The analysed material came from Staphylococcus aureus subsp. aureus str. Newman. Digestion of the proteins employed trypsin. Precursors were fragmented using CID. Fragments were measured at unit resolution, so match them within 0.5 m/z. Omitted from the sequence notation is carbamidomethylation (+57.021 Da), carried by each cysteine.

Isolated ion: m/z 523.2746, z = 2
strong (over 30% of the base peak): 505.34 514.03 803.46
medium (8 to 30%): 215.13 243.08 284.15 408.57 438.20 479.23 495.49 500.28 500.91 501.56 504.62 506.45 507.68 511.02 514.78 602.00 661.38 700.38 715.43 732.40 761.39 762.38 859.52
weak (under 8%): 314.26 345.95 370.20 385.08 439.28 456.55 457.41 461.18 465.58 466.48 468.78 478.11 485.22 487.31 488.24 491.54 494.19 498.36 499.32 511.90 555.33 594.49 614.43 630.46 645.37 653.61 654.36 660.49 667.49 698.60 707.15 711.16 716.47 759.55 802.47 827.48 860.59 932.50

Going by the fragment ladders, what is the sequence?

In neutral form, the 2+ precursor at m/z 523.2746 has a mass of 1044.535 Da.

y series (read from the C-terminus; start 19.018, water plus a proton):
y 370.20: +351.18 = a stretch that the mass alone does not identify
y 498.36: +128.16 = K/Q
y 661.38: +163.02 = Y
y 732.40: +71.02 = A
y 803.46: +71.06 = A
y 932.50: +129.04 = E
Final y -> MH+: 113.04 = L/I

The b-ion series, read from the N-terminus, with a start of 1.007 (one proton):
b2 243.08: +242.07 = perhaps E + L/I, or K/Q + N (order unknown)
b3 314.26: +71.18 = A
b4 385.08: +70.82 = A

These steps get as far as LEAAY(K/Q)[gap 351.18], leaving the gaps open. Each L may be isoleucine.

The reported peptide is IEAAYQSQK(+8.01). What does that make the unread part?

351.18: SQK(+8.01), 351.200 by calculation
Calculated mass 1044.533 Da; observed 1044.535 Da.

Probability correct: 0.99
Interpreted peaks: 215.13 (a_2), 243.08 (b_2), 314.26 (b_3), 370.20 (y_3), 385.08 (b_4), 498.36 (y_4), 514.03 (precursor-H2O^2), 661.38 (y_5), 715.43 (y_6-NH3), 732.40 (y_6), 803.46 (y_7), 932.50 (y_8)